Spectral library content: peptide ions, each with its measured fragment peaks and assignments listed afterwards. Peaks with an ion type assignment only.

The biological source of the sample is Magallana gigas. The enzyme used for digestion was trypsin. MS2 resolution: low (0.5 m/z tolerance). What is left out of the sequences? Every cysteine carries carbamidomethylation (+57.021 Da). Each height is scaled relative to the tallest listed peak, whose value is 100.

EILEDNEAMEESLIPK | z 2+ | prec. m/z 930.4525
• mz=557.29 intensity=32 label=y5
• mz=686.43 intensity=30 label=y6
• mz=809.64 intensity=56 label=y14^2
• mz=815.52 intensity=48 label=y7
• mz=896.25 intensity=46 label=b8-18
• mz=897.31 intensity=32 label=b8-18 isotope
• mz=921.65 intensity=54 label=p-18^2
• mz=946.32 intensity=37 label=y8
• mz=1017.46 intensity=63 label=y9
• mz=1018.46 intensity=34 label=y9 isotope
• mz=1045.54 intensity=29 label=b9
• mz=1146.58 intensity=47 label=y10
• mz=1147.52 intensity=26 label=y10 isotope
• mz=1260.60 intensity=56 label=y11
• mz=1285.45 intensity=29 label=b11-18
• mz=1375.63 intensity=57 label=y12
• mz=1376.62 intensity=34 label=y12 isotope
• mz=1504.63 intensity=42 label=y13
• mz=1616.66 intensity=100 label=b14
Probability correct: 99%

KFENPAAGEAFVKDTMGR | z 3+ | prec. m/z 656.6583
• mz=464.26 intensity=17 label=y4
• mz=512.90 intensity=25 label=y9^2
• mz=579.35 intensity=67 label=y5
• mz=580.44 intensity=20 label=y5 isotope
• mz=641.48 intensity=14 label=y12^2
• mz=707.41 intensity=24 label=y6
• mz=725.68 intensity=57 label=y14^2
• mz=753.09 intensity=19 label=b14^2
• mz=782.59 intensity=34 label=y15^2
• mz=803.34 intensity=35 label=b15^2
• mz=806.52 intensity=17 label=y7
• mz=847.13 intensity=47 label=y16^2
• mz=920.65 intensity=100 label=y17^2
Probability correct: 99%